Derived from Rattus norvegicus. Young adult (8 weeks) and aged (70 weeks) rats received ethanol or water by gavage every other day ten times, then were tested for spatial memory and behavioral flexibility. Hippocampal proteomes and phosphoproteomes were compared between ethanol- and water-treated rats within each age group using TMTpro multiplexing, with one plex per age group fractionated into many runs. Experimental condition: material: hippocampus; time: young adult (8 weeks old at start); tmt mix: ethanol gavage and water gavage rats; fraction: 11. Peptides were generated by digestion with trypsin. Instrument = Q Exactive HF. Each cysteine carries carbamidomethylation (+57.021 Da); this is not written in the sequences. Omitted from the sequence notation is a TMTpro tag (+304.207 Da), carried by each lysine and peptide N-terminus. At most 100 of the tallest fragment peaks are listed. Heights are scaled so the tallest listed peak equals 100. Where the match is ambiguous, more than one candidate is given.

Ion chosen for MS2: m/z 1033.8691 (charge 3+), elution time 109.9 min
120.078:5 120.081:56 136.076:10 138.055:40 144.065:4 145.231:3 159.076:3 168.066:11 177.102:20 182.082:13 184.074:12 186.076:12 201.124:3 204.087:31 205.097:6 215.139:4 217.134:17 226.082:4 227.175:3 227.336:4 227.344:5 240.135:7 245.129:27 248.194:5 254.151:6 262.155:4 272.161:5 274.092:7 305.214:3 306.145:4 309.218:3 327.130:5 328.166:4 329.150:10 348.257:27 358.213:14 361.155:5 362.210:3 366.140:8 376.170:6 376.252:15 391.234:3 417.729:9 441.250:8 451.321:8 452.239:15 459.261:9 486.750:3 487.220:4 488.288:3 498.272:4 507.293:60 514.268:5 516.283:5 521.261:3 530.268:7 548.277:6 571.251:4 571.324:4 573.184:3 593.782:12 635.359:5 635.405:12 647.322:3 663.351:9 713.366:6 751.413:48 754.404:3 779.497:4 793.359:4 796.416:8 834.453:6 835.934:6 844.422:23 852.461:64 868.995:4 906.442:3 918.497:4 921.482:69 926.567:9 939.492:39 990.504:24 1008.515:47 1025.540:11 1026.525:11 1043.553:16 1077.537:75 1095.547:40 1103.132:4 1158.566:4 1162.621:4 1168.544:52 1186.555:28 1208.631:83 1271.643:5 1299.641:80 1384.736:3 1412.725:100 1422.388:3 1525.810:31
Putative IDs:
#1 AMPFTSSCLIIGSLALTGMPFLTGFY: 99%
Calculated monoisotopic mass: 3098.5856 Da; Precursor error: -0.0 ppm; Matched intensity: 61%; Cleavages seen: 14 of 25; Order not fixed by the main ion series: P3-F4, G12-M19, P20-L22, T23-G24
Peak assignments: {"182.082": "y1", "329.150": "y2", "487.220": "y4", "844.422": "y7", "376.252": "b1", "507.293": "b2", "751.413": "b4", "852.461": "b5", "939.492": "b6", "1026.525": "b7", "1186.555": "b8", "1299.641": "b9", "1412.725": "b10", "1525.810": "b11", "834.453": "b5-H2O", "921.482": "b6-H2O", "1008.515": "b7-H2O", "1168.544": "b8-H2O", "348.257": "a1", "1158.566": "a8", "1271.643": "a9", "1384.736": "a10", "159.076": "internal TG", "177.102": "internal GF-CO", "201.124": "internal SL", "205.097": "internal GF", "215.139": "internal LT", "217.134": "internal PF-CO", "227.175": "internal LI", "245.129": "internal PF", "254.151": "internal SLA-H2O", "272.161": "internal SLA", "306.145": "internal TGF", "358.213": "internal PFL", "361.155": "internal SCL", "362.210": "internal FLT", "376.170": "internal MPF", "459.261": "internal PFLT", "516.283": "internal PFLTG", "663.351": "internal PFLTGF", "120.081": "F immonium", "136.076": "Y immonium", "305.214": "tag ion"}